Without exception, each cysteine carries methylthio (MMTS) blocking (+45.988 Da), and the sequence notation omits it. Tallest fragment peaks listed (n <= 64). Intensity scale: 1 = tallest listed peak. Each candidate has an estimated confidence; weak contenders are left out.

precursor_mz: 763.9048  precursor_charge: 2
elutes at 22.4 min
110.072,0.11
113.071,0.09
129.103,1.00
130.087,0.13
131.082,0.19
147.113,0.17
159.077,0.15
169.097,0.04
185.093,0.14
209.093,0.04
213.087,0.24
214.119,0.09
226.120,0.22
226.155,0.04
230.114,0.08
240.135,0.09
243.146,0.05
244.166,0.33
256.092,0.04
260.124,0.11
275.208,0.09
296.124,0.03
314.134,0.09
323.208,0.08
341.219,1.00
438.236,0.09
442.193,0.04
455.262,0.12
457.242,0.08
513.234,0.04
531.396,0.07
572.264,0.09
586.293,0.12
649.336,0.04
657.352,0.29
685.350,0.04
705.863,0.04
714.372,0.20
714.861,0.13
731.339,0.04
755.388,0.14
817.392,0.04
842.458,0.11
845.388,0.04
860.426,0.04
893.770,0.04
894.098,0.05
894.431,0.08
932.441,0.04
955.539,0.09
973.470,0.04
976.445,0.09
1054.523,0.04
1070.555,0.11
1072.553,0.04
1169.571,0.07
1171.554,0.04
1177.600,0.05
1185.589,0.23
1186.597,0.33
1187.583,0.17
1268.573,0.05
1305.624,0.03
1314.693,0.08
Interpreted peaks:
147.113 → y1 +K
244.166 → y2 +P
341.219 → y3 +P
455.262 → y4 +N
842.458 → y7 +QKM
955.539 → y8 +I
1070.555 → y9 +D
1185.589 → y10 +D
657.352 → y11²⁺ +K
714.372 → y12²⁺ +N
214.119 → b2 +VN
457.242 → b4 +KD
572.264 → b5 +D
685.350 → b6 +I
1072.553 → b9 +QKM
1186.597 → b10 +N
129.103 → y1-H2O
130.087 → y1-NH3
226.155 → y2-H2O
323.208 → y3-H2O
438.236 → y4-NH3
705.863 → y12-NH3²⁺
1054.523 → b9-H2O
1169.571 → b10-NH3
755.388 → precursor-NH3²⁺
243.146 → int(NK)
Interpretation: VNKDDIQKMNPPK
Probability: 0.99
Mods: none
Precursor mass error: +1.8 ppm
Matched intensity: 62%
Backbone bonds with an ion: 10 of 12
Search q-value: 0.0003
Precursor neutral mass: 1525.795 Da
Residues the ladder does not order: Q7-M9

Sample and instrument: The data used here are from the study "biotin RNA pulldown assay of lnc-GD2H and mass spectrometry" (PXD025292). Organism of origin: Mus musculus. The study asks which proteins bind the long non-coding RNA lnc-GD2H in mouse C2C12 myoblasts. Biotinylated lnc-GD2H RNA made by in vitro transcription was incubated with C2C12 protein extract and pulled down with streptavidin beads. A gel band differing from the antisense control was excised for MS identification. The sample: strain: C2C12; material: myoblast cell protein extract; treatment: biotinylated lnc-GD2H RNA pulldown; extract: streptavidin RNA pulldown, excised gel band. Digestion: trypsin. Tandem mass spectra were obtained on Q Exactive.